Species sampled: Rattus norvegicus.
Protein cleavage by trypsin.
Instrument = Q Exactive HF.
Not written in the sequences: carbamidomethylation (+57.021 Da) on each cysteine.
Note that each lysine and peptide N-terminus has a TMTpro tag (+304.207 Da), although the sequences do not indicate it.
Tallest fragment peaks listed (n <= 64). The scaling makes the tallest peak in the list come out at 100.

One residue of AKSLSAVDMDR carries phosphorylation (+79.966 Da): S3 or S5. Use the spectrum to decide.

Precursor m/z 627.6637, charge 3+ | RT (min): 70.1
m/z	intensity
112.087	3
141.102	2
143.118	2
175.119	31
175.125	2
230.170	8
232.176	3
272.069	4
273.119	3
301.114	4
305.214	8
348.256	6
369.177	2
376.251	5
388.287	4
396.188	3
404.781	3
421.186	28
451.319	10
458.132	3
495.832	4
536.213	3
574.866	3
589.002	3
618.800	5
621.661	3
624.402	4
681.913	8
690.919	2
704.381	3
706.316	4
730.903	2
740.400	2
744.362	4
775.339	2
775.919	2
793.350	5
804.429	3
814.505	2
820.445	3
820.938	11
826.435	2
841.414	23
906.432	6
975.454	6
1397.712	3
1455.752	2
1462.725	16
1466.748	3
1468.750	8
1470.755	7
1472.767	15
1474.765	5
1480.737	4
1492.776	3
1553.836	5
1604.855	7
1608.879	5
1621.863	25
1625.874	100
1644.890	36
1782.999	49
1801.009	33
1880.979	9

On the basis of y7 at 793.350 and y8 at 906.432, the site that fits is S3, not S5. Site: S3. Peptide: AKS[Phospho]LSAVDMDR.

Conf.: very high, 99%
Peak identities: {"112.087": "immonium R-NH3", "175.119": "y1", "273.119": "y2-NH3", "305.214": "cleaved tag", "348.256": "a1", "376.251": "b1", "404.781": "b2++", "421.186": "y3", "495.832": "b4-H3PO4++", "536.213": "y4", "574.866": "b6-H3PO4++", "621.661": "prec-H2O+++", "624.402": "b7-H3PO4++", "681.913": "b8-H3PO4++", "704.381": "y10-H3PO4++", "706.316": "y6", "730.903": "b8++", "744.362": "y10-H2O++", "775.339": "y7-H2O", "793.350": "y7", "906.432": "y8", "975.454": "y9-H3PO4", "1608.879": "b10-H3PO4", "1880.979": "prec"}